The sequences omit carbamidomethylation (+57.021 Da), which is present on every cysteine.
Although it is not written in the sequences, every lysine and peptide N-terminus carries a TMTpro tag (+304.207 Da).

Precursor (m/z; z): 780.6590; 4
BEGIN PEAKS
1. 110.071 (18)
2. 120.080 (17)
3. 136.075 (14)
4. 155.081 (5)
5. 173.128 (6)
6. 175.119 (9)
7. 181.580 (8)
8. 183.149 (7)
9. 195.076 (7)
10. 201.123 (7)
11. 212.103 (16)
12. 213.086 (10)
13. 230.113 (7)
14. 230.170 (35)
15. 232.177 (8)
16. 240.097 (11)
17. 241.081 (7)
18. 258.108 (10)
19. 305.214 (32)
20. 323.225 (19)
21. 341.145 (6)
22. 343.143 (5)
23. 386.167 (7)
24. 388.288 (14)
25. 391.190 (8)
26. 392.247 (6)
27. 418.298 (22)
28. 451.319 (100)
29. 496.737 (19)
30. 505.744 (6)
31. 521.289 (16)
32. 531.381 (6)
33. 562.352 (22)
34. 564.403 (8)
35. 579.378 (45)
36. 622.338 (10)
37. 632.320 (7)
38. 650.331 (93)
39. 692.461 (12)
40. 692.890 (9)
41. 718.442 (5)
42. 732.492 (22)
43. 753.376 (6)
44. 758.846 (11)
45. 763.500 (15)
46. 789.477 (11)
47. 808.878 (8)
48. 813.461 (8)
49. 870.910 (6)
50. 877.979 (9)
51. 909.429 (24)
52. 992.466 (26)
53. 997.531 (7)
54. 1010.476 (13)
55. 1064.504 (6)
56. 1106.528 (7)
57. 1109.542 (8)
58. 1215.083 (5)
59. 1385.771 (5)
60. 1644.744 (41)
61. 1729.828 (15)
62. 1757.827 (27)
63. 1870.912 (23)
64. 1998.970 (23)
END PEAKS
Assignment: SEEMQTVQQEQILQETQALQK plus a sodium ion in place of a proton (+21.982 Da), site not determined
Est. probability: 0.90
Protein's organism: Mus musculus
Neutral mass: 3118.607 Da
Peak labels: 173.128 [int. TV-CO]; 201.123 [int. TV]; 212.103 [int. QT-H2O]; 230.113 [int. QT]; 240.097 [int. QE-H2O]; 258.108 [int. QE]; 305.214 [whole tag]; 392.247 [b1]; 451.319 [y1]; 521.289 [b2]; 562.352 [y2-NH3]; 579.378 [y2]; 622.338 [a3]; 632.320 [b3-H2O]; 650.331 [b3]; 692.461 [y3]; 763.500 [y4]; 877.979 [y12 2+]; 909.429 [b5]; 992.466 [b6-H2O]; 997.531 [y14-NH3 2+]; 1010.476 [b6]; 1109.542 [b7]; 1644.744 [b11]; 1729.828 [a12]; 1757.827 [b12]; 1870.912 [b13]; 1998.970 [b14]

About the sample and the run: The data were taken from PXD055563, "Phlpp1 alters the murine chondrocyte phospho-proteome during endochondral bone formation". Source species: Mus musculus. Recorded for this sample: material: chondrocytes; extract: total protein (unenriched); fraction: 05. Peptides were generated by digestion with trypsin. Note that the instrument was Orbitrap Fusion Lumos.